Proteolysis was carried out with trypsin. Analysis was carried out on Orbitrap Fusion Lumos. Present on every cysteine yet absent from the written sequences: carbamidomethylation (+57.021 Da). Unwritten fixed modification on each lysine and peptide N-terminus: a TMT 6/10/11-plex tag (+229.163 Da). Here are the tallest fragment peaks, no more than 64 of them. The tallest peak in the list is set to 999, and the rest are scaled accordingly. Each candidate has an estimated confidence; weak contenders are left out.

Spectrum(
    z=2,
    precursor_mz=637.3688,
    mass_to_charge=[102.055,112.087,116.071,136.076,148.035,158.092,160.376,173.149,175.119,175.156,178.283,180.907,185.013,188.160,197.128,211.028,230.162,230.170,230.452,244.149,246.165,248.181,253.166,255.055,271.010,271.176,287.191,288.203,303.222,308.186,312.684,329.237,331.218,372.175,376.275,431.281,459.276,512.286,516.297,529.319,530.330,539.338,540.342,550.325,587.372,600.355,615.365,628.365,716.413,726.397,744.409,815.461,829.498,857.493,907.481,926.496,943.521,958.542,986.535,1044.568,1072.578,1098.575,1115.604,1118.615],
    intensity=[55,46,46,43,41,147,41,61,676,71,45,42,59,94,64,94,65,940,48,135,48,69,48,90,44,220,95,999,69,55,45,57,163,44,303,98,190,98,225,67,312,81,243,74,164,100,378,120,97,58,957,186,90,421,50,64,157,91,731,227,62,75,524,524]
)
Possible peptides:
1) TQGVELEIR, probability 0.99
Modified residues: only the fixed ones | Molecular formula: C52[13C]4H97N14[15N]O18 | Theoretical neutral mass: 1272.7241 Da | Share of listed intensity explained: 66% | Bonds covered: 8 of 8 | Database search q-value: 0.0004 | Order taken from the database: none
Peaks accounted for:
m/z 288.203: y2
m/z 744.409: b5
m/z 230.170: whole tag
m/z 986.535: b7
m/z 175.119: y1
m/z 857.493: b6
m/z 615.365: b4
m/z 530.330: y4
m/z 516.297: b3
m/z 271.176: y2-NH3
m/z 459.276: b2
m/z 815.461: y7
m/z 587.372: a4
m/z 331.218: b1
m/z 943.521: y8
m/z 158.092: y1-NH3
m/z 628.365: precursor-H2O++
m/z 431.281: a2
m/z 716.413: a5
m/z 958.542: a7
m/z 829.498: a6
m/z 303.222: a1
m/z 926.496: y8-NH3
m/z 726.397: b5-H2O
m/z 102.055: immonium E
m/z 112.087: immonium R-NH3
m/z 372.175: int(ELE)